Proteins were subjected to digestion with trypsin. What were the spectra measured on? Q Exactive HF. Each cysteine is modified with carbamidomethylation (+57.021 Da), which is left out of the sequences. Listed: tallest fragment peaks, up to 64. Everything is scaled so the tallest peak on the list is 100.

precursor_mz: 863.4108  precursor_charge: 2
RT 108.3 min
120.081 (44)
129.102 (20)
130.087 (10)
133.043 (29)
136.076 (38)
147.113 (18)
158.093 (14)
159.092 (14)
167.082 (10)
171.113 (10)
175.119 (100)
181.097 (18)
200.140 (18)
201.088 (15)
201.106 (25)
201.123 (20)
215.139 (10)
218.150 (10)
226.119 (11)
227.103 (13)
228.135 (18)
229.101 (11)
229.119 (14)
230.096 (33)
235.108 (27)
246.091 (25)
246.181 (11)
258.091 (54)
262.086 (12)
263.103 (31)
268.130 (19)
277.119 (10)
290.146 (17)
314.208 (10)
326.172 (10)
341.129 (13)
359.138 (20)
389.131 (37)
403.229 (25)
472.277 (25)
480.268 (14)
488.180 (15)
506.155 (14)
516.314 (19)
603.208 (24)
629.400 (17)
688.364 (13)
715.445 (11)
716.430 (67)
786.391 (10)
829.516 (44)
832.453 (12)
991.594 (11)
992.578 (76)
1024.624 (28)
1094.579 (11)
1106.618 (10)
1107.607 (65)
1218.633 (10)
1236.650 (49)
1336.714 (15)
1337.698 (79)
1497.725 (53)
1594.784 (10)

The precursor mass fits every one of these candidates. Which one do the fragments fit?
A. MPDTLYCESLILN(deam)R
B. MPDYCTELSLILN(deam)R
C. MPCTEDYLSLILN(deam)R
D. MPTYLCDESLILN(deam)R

MPCTEDYLSLILN(deam)R, candidate C. How many b and y ions match? 9 for A, 10 for B, 15 for C and 9 for D.

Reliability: 0.99
Fragment matches: imm(C(cam)) (133.043), imm(Y) (136.076), y1-NH3 (158.093), y1 (175.119), a2 (201.106), int(LS) (201.123), b2 (229.101), int(LN(deam)) (229.119), int(PC-CO) (230.096), int(PC) (258.091), int(CT) (262.086), y2 (290.146), int(LSL) (314.208), int(PCT-H2O) (341.129), int(PCT) (359.138), b3 (389.131), y3 (403.229), int(PCTE) (488.180), int(CTED) (506.155), y4 (516.314), int(PCTED) (603.208), y5 (629.400), y6 (716.430), y7 (829.516), y8 (992.578), y9 (1107.607), y10-H2O (1218.633), y10 (1236.650), y11 (1337.698), y12 (1497.725), y13 (1594.784)